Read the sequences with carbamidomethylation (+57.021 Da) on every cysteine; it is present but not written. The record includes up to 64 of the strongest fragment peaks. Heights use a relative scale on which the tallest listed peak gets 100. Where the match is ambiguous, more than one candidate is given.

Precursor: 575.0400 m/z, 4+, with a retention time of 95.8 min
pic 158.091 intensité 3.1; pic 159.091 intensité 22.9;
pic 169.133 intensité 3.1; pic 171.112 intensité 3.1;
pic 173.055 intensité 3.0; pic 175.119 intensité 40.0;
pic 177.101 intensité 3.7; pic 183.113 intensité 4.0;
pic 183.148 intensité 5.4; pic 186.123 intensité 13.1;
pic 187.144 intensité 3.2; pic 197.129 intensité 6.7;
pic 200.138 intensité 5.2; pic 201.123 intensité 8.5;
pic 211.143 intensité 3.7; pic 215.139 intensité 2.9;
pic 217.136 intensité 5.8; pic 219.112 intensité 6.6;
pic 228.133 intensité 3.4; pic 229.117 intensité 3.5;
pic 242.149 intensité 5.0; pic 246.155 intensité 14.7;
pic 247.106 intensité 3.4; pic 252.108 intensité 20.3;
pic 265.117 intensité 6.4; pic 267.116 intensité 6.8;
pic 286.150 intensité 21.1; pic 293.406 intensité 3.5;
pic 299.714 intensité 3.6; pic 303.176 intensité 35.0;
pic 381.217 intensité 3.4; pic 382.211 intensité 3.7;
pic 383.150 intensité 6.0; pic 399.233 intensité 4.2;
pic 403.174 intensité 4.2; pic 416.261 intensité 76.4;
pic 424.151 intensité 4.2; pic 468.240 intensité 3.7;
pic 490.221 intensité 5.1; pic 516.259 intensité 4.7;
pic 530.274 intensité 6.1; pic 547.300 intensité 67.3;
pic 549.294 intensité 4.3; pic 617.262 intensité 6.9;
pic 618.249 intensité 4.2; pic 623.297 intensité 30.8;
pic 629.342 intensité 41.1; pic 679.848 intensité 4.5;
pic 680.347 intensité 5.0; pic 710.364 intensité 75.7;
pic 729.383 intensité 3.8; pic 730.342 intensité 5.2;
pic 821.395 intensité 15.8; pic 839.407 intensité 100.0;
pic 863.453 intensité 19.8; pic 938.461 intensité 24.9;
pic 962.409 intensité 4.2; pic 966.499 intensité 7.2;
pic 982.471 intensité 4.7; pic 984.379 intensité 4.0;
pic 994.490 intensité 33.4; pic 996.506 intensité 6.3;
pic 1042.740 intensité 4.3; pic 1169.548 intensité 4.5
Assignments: 175.119 (y1+ +R), 303.176 (y2+ +Q), 416.261 (y3+ +L), 547.300 (y4+ +M), 710.364 (y5+ +Y), 839.407 (y6+ +E), 403.174 (b3+ +MDR), 516.259 (b4+ +L), 629.342 (b5+ +L), 863.453 (b7+ +PH), 994.490 (b8+ +M), 623.297 (b10++ +HN), 679.848 (b11++ +I), 729.383 (b12++ +V), 158.091 (y1-NH3+), 286.150 (y2-NH3+), 399.233 (y3-NH3+), 530.274 (y4-NH3+), 821.395 (y6-H2O+), 966.499 (a8+), 183.148 (internal LP-CO), 200.138 (internal NI-CO), 201.123 (internal VE-CO), 211.143 (internal LP), 228.133 (internal NI), 229.117 (internal VE), 242.149 (internal LQ), 252.108 (internal HN), 383.150 (internal MHN), 424.151 (internal EYM), 617.262 (internal PHMHN), 730.342 (internal PHMHNI), 680.347 (b11++ isotope)
ID: MDRLLPHMHNIVEYMLQR at M+1
Est. probability: 75%
Alternatives: MDRLLPHMHN(deam)IVEYMLQR (prob. 15%)
Source protein: Transportin-1 (TNPO1, Q92973) | Protein's organism: Homo sapiens

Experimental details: The sample was prepared from Homo sapiens. Recorded for this sample: material: cultured cells; fraction: HILIC fraction 10. Protein digestion was performed with trypsin. How were the ions fragmented? By HCD.